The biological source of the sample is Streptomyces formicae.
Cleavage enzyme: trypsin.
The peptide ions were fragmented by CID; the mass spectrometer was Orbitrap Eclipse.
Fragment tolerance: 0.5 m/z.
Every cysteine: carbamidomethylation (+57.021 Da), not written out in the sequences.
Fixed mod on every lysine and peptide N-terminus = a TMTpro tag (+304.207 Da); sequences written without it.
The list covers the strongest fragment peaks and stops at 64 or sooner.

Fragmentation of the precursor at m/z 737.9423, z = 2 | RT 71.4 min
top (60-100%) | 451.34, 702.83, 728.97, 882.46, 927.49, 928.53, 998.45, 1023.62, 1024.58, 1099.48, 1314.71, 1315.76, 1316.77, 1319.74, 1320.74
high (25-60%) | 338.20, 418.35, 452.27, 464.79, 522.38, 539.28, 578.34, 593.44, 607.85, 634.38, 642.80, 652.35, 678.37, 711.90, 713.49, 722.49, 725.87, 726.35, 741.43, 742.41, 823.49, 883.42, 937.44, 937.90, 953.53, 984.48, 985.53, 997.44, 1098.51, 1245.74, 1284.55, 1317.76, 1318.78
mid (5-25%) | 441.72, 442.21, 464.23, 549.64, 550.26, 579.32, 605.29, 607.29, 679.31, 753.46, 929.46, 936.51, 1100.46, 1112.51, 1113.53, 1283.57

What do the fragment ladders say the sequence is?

Precursor record: m/z 737.9423 | charge 2+ | neutral mass 1473.870 Da.

Reading from the C-terminal end, the y series starts at water plus a proton (19.018):
y1 451.34: +432.32 = K(+304.21)
y2 522.38: +71.04 = A
y3 593.44: +71.06 = A
y4 722.49: +129.05 = E
y5 823.49: +101.00 = T
y6 936.51: +113.02 = L/I
y7 1023.62: +87.11 = S
From the last y ion to the whole peptide (MH+): 451.26 = F with the terminal +304.21

b series, N-terminal end first, starting from the mass of a proton (1.007):
b2 539.28: +538.27 = tentatively A + Y, or F + S, or H + P, or M(+15.99) + S, after taking off the terminal +304.21, order unknown
b3 652.35: +113.07 = L/I
b4 753.46: +101.11 = T
b5 882.46: +129.00 = E
b6 953.53: +71.07 = A
Delta (MH+ - H2O - last b): 503.34 = tentatively A + K(+304.21), order unknown

The matched peptide reads FSLTEAAK and has a calculated mass of 1473.869 Da. The steps do not tell L from I, so the letters chosen there are not shown by the ladders.

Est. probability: 99%
Labelled peaks:
| m/z | ion |
|---|---|
| 451.34 | y_1+ |
| 522.38 | y_2+ |
| 539.28 | b_2+ |
| 593.44 | y_3+ |
| 634.38 | b_3-H2O+ |
| 652.35 | b_3+ |
| 722.49 | y_4+ |
| 728.97 | precursor-H2O++ |
| 753.46 | b_4+ |
| 823.49 | y_5+ |
| 882.46 | b_5+ |
| 883.42 | b_5+ isotope |
| 936.51 | y_6+ |
| 953.53 | b_6+ |
| 1023.62 | y_7+ |